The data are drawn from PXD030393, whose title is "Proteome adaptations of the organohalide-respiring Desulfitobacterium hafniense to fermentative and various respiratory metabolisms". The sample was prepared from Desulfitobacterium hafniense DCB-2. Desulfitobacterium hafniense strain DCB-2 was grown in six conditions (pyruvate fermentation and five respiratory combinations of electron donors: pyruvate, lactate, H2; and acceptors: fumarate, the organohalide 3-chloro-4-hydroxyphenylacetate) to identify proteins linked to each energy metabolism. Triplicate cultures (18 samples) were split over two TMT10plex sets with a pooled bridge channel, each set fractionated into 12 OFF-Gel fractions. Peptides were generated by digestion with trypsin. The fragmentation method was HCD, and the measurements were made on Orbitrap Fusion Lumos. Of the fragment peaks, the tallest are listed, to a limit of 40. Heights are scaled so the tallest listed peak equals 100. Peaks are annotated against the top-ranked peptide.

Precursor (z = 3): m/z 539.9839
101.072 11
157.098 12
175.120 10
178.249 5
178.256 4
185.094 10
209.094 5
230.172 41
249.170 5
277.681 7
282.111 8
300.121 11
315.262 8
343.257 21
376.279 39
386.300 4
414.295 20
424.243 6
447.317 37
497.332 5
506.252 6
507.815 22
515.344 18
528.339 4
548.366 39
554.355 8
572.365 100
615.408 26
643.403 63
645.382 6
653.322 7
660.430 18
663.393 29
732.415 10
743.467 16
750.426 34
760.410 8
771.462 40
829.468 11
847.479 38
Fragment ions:
| m/z | ion |
|---|---|
| 376.279 | y(1) +K[TMT6plex] |
| 447.317 | y(2) +A |
| 548.366 | y(3) +T |
| 663.393 | y(4) +D |
| 750.426 | y(5) +S |
| 847.479 | y(6) +P |
| 424.243 | y(6)++ |
| 343.257 | b(1) +[TMT6plex]-L |
| 414.295 | b(2) +A |
| 515.344 | b(3) +T |
| 572.365 | b(4) +G |
| 643.403 | b(5) +A |
| 771.462 | b(6) +Q |
| 645.382 | y(4)-H2O |
| 732.415 | y(5)-H2O |
| 829.468 | y(6)-H2O |
| 497.332 | b(3)-H2O |
| 554.355 | b(4)-H2O |
| 315.262 | a(1) |
| 386.300 | a(2) |
| 615.408 | a(5) |
| 743.467 | a(6) |
| 157.098 | internal-PS-CO |
| 185.094 | internal-PS |
| 282.111 | internal-PSD-H2O |
| 300.121 | internal-PSD |
| 101.072 | Q immonium |
| 230.172 | cleaved tag |
Candidate: [TMT6plex]-LATGAQPSDTAK[TMT6plex] - near certain
Mods: a TMT 6/10/11-plex tag on the N-terminus and a TMT 6/10/11-plex tag on K12 | Molecular formula: C64[13C]8H122N16[15N]2O23 | Precursor mass error: +9.8 ppm | Backbone bonds with an ion: 11 of 11 | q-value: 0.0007 | Organism: Desulfitobacterium hafniense | Neutral mass: 1616.930 Da | Cleavage: one end was not made by the enzyme | Residues whose order the peaks leave open: none